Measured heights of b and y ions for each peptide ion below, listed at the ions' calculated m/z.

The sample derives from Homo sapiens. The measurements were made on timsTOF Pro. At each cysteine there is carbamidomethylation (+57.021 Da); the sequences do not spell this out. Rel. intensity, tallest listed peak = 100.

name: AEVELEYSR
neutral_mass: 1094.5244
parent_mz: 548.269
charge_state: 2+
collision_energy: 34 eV
mz_values: [429.20, 554.26, 667.34, 796.38, 895.45, 1024.49]
intensity_values: [100, 32, 86, 48, 26, 30]
ion: ["b4", "y4", "y5", "y6", "y7", "y8"]

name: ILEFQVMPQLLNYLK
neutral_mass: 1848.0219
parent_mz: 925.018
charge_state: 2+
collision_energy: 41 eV
mz_values: [227.18, 356.22, 503.29, 537.30, 631.34, 650.39, 730.41, 763.47, 861.45, 891.53, 988.58, 1086.57, 1119.62, 1218.69, 1346.75]
intensity_values: [49, 36, 39, 48, 79, 26, 100, 28, 32, 43, 91, 26, 16, 28, 66]
ion: ["b2", "b3", "b4", "y4", "b5", "y5", "b6", "y6", "b7", "y7", "y8", "b9", "y9", "y10", "y11"]

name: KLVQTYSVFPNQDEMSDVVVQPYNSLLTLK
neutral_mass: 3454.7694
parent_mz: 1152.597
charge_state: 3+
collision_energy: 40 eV
mz_values: [361.24, 469.31, 638.37, 788.49, 838.47, 890.93, 919.52, 951.55, 991.96, 1041.50, 1048.60, 1066.59, 1091.03, 1140.56, 1163.65, 1176.66, 1195.60, 1204.59, 1275.73, 1374.80, 1405.75, 1655.34]
intensity_values: [57, 70, 72, 45, 86, 63, 26, 83, 48, 40, 19, 28, 100, 75, 39, 64, 38, 66, 51, 25, 22, 61]
ion: ["y3", "b4", "y11^2", "y7", "y15^2", "b15^2", "b8", "y8", "b17^2", "b18^2", "y9", "b9", "b19^2", "b20^2", "b10", "y10", "y21^2", "b21^2", "y11", "y12", "b12", "b29^2"]

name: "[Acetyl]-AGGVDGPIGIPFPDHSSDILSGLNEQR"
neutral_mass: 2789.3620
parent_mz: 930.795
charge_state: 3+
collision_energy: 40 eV
mz_values: [228.10, 442.19, 499.21, 546.26, 596.27, 709.35, 716.37, 728.36, 766.37, 803.40, 834.40, 879.46, 916.48, 956.46, 1013.01, 1029.57, 1041.52, 1123.58, 1144.60, 1146.58, 1175.10, 1232.61, 1667.80]
intensity_values: [84, 40, 83, 50, 27, 63, 42, 93, 62, 58, 69, 43, 81, 44, 65, 41, 100, 48, 78, 47, 67, 60, 35]
ion: ["b3", "b5", "b6", "y4", "b7", "b8", "y6", "y13^2", "b9", "y7", "y15^2", "b10", "y8", "y17^2", "y18^2", "y9", "y19^2", "b12", "y10", "y21^2", "y22^2", "y23^2", "y15"]

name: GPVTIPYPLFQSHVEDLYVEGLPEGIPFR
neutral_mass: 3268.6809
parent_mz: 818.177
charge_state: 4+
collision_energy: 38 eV
mz_values: [355.20, 408.22, 419.24, 468.28, 589.35, 718.39, 719.38, 728.40, 815.44, 825.45, 890.95, 985.50, 985.55, 1029.02, 1029.02, 1166.58, 1213.66, 1213.66, 1228.13]
intensity_values: [36, 70, 100, 54, 29, 31, 36, 42, 73, 20, 31, 33, 26, 30, 69, 36, 29, 4, 35]
ion: ["b4", "y7^2", "y3", "b5", "y5", "y6", "b13^2", "b7", "y7", "b8", "b16^2", "y17^2", "y9", "y18^2", "b18^2", "y20^2", "y11", "b11", "b22^2"]

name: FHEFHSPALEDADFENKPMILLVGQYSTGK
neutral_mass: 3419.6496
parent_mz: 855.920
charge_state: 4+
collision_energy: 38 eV
mz_values: [285.13, 349.66, 392.21, 414.18, 420.22, 477.22, 533.30, 533.76, 555.28, 598.28, 655.79, 683.34, 691.31, 698.30, 703.89, 740.36, 748.83, 785.34, 824.96, 839.43, 886.88, 889.48, 943.90, 952.51, 953.43, 963.01, 1007.95, 1020.53, 1056.05, 1065.59, 1066.51, 1113.56, 1122.00, 1178.54, 1178.68, 1235.08, 1291.62, 1318.67, 1362.18, 1406.77]
intensity_values: [58, 67, 49, 23, 66, 67, 67, 56, 65, 62, 61, 32, 62, 41, 44, 27, 67, 66, 62, 40, 66, 32, 58, 85, 29, 37, 49, 39, 100, 35, 33, 51, 47, 51, 42, 69, 6, 46, 39, 24]
ion: ["b2", "b5^2", "y4", "b3", "y8^2", "b8^2", "y10^2", "b9^2", "y5", "b10^2", "b11^2", "y6", "b12^2", "b5", "y13^2", "y7", "b13^2", "b6", "y15^2", "y8", "b15^2", "y16^2", "b16^2", "y9", "b8", "y17^2", "b17^2", "y18^2", "y19^2", "y10", "b9", "y20^2", "b19^2", "b20^2", "y11", "b21^2", "b22^2", "y24^2", "y25^2", "y13"]

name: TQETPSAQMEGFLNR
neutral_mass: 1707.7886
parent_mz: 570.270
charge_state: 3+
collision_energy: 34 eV
mz_values: [359.16, 402.25, 460.20, 549.31, 606.34, 644.29, 715.33, 735.38, 866.42]
intensity_values: [48, 41, 66, 39, 100, 69, 90, 87, 65]
ion: ["b3", "y3", "b4", "y4", "y5", "b6", "b7", "y6", "y7"]

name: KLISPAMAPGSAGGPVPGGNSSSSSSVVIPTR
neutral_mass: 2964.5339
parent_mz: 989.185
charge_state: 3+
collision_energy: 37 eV
mz_values: [373.22, 486.30, 585.37, 717.89, 741.43, 766.39, 766.42, 771.47, 794.93, 812.47, 858.50, 864.45, 921.47, 967.49, 1011.01, 1077.54, 1119.60, 1124.61, 1141.56, 1178.58, 1181.63, 1238.66, 1240.63, 1297.17, 1434.78, 1531.77]
intensity_values: [84, 40, 57, 66, 56, 48, 98, 52, 100, 67, 92, 82, 88, 84, 56, 39, 24, 22, 60, 39, 20, 44, 70, 43, 33, 55]
ion: ["y3", "y4", "y5", "b16^2", "b7", "y16^2", "b17^2", "y7", "b18^2", "b8", "y8", "y18^2", "y20^2", "b22^2", "b23^2", "y24^2", "y11", "b12", "b26^2", "y26^2", "b13", "b14", "b28^2", "b29^2", "b16", "y16"]

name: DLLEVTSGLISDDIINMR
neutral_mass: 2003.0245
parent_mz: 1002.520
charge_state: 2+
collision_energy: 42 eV
mz_values: [342.20, 420.20, 471.24, 533.29, 570.31, 671.36, 928.50, 963.46, 1041.58, 1076.54, 1246.65, 1434.73, 1471.75]
intensity_values: [44, 100, 53, 63, 29, 56, 54, 40, 35, 30, 38, 62, 27]
ion: ["b3", "y3", "b4", "y4", "b5", "b6", "b9", "y8", "b10", "y9", "y11", "y13", "b14"]

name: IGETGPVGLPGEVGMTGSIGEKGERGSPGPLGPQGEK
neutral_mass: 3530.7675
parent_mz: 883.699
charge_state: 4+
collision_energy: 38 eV
mz_values: [640.34, 711.37, 797.42, 890.45, 1066.55, 1069.55, 1107.57]
intensity_values: [39, 49, 53, 58, 17, 100, 50]
ion: ["y13^2", "b8", "y16^2", "y18^2", "y11", "y22^2", "b12"]

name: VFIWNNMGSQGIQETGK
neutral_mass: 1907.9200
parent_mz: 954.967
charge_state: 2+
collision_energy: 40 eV
mz_values: [247.14, 305.18, 360.23, 434.22, 546.31, 562.28, 660.35, 732.39, 774.39, 905.43, 947.48, 962.46, 1004.50, 1135.54, 1177.55, 1234.57, 1249.58, 1347.65, 1549.71]
intensity_values: [100, 65, 86, 82, 92, 46, 22, 51, 22, 57, 78, 35, 36, 23, 40, 66, 36, 27, 55]
ion: ["b2", "y3", "b3", "y4", "b4", "y5", "b5", "y7", "b6", "b7", "y9", "b8", "y10", "y11", "b10", "b11", "y12", "b12", "y14"]

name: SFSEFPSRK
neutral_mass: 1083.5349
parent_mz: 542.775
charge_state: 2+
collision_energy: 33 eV
mz_values: [390.25, 487.30, 634.37, 763.41, 850.44, 997.51]
intensity_values: [39, 8, 100, 57, 63, 62]
ion: ["y3", "y4", "y5", "y6", "y7", "y8"]